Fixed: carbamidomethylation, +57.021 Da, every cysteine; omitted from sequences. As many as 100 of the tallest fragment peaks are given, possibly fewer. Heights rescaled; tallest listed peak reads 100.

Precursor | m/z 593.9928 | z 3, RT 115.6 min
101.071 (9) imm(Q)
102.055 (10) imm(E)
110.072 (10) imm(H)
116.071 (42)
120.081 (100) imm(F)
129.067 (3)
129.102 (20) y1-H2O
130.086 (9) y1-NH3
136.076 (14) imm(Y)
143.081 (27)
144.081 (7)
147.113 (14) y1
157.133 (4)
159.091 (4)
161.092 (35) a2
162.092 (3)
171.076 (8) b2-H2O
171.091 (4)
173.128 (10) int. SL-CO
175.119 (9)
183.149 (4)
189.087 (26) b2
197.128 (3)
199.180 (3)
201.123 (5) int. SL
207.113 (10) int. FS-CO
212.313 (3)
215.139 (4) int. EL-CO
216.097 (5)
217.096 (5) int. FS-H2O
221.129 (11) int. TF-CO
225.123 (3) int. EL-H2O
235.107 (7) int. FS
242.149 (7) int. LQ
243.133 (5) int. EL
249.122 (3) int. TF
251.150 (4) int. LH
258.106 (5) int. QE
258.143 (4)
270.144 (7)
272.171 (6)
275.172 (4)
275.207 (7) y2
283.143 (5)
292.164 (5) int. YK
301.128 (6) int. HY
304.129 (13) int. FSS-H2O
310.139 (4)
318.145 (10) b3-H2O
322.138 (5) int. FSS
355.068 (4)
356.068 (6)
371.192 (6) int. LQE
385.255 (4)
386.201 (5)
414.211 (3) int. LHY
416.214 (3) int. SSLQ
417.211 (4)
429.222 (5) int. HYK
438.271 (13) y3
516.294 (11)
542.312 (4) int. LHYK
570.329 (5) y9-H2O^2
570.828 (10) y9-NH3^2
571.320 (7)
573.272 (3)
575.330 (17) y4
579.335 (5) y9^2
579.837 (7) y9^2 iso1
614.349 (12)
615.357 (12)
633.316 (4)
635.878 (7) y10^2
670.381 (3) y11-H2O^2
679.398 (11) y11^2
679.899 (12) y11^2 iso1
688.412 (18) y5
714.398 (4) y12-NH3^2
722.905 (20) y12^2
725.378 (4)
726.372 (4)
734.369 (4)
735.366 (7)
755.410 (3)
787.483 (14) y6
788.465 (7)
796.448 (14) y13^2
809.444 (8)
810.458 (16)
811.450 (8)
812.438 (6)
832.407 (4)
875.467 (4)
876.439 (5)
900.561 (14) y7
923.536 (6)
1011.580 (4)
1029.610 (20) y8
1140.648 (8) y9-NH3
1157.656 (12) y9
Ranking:
- STFSSLQELVLHYKK: 0.99
Chemical formula: C82H130N20O24; Calculated monoisotopic mass: 1778.9567 Da; Precursor mass error: -0.1 ppm; Share of listed intensity explained: 66%; Backbone bonds with an ion: 13 of 14; Protein match: Tyrosine-protein kinase HCK (Hck, P08103); Position in protein: 212-226; Organism: Mus musculus

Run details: The sample derives from Mus musculus. Sample details: genotype: wild type; material: spleen; extract: integral membrane fraction (carbonate-extracted); time: adult. Peptides were produced with trypsin as the protease.